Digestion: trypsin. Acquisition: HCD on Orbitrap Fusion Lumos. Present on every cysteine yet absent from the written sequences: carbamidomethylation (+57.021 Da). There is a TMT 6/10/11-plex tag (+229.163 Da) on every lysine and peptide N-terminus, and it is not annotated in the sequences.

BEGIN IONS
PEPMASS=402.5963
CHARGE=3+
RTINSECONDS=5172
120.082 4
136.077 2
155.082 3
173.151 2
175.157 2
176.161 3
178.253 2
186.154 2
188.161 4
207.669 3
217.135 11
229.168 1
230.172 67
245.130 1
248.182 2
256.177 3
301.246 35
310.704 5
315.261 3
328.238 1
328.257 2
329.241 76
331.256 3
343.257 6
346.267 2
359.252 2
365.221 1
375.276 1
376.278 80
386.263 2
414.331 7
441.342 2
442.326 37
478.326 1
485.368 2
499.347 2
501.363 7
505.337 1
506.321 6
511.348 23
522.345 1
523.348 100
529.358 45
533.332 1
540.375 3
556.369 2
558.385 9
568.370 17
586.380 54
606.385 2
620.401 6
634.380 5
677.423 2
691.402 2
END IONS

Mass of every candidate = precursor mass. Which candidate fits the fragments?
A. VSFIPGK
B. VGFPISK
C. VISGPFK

VISGPFK, option C. Totals of matched b and y ions: 2 for A, 4 for B and 9 for C.

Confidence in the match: 99%
Annotation: y1 (376.278), y2 (523.348), y3 (620.401), y3^2+ (310.704), y4 (677.423), b1 (329.241), b2 (442.326), b3 (529.358), b4 (586.380), y1-NH3 (359.252), y2-H2O (505.337), y2-NH3 (506.321), b3-H2O (511.348), b4-H2O (568.370), a1 (301.246), a2 (414.331), a3 (501.363), a4 (558.385), internal-GP (155.082), internal-PF-CO (217.135), internal-PF (245.130), imm F (120.082), tag ion (230.172)